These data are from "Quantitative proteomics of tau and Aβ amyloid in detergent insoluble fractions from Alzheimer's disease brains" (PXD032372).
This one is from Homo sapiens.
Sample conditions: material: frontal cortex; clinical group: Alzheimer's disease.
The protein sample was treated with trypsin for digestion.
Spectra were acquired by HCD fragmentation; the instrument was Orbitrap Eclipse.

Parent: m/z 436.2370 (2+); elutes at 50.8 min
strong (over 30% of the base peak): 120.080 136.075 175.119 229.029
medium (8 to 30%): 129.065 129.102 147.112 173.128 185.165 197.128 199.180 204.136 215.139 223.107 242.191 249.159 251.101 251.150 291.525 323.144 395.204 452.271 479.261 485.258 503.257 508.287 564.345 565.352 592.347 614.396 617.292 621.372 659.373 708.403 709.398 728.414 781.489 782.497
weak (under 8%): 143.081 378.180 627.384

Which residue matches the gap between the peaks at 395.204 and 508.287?
The interval measures 113.083 and matches leucine or isoleucine (L/I), residue mass 113.084.

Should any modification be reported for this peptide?
No, none.

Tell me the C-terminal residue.
Arginine, written R.

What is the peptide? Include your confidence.
YSIIYGR (0.99)

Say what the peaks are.
immonium Y = 136.075, y1 = 175.119, a2 = 223.107, b2 = 251.101, y3-NH3 = 378.180, y3 = 395.204, y4 = 508.287, y5 = 621.372, y6 = 708.403

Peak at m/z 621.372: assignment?
Ion: y5. m/z: 621.372. Corresponds to the last 5 residues (IIYGR), charge 1+.

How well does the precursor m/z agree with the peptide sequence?
The error is -0.6 ppm relative to the theoretical m/z of 436.2373.